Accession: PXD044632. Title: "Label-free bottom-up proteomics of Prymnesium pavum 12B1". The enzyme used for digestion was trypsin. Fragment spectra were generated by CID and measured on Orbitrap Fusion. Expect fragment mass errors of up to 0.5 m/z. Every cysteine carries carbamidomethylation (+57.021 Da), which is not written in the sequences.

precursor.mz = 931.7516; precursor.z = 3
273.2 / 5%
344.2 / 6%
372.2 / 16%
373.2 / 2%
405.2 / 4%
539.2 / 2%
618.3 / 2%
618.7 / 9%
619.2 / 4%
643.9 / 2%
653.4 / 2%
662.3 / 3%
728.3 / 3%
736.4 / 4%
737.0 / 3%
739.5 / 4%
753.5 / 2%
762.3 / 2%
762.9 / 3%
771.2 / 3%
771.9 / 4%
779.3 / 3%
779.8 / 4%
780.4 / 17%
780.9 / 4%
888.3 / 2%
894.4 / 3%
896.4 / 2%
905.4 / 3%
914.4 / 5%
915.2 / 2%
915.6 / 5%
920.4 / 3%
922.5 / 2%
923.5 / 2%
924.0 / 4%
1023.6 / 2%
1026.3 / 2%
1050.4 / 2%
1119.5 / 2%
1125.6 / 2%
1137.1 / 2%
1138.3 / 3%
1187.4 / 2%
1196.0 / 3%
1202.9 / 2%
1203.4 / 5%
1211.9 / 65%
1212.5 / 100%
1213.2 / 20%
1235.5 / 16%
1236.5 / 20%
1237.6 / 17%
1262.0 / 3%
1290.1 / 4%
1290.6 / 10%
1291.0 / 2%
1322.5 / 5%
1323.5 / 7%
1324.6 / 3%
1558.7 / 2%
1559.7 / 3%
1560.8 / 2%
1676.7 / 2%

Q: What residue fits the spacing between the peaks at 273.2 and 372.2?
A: Difference 99.0, in line with valine (V) (residue mass 99.1).

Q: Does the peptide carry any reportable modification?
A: No reportable modification.

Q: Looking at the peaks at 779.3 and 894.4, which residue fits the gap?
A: The gap amounts to 115.1; the matching residue is aspartate (D) at residue mass 115.0.

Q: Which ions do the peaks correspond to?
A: y3 +MVR at 405.2; y6 +QMD at 779.3; y7 +D at 894.4; y10 +PDE at 1235.5; y10^2+ at 618.7; y11 +S at 1322.5; y22^2+ at 1211.9; b3 +NTG at 273.2; b4 +V at 372.2; b8 at 753.5; b13^2+ at 643.9; b16 +NAS at 1558.7; b16^2+ at 780.4; y14-H2O^2+ at 780.9; a4 at 344.2; b4 13C at 373.2

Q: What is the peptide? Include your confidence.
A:
1. NTGVPVQGLHDPANASPDEDQMDMVR	very strong, 99%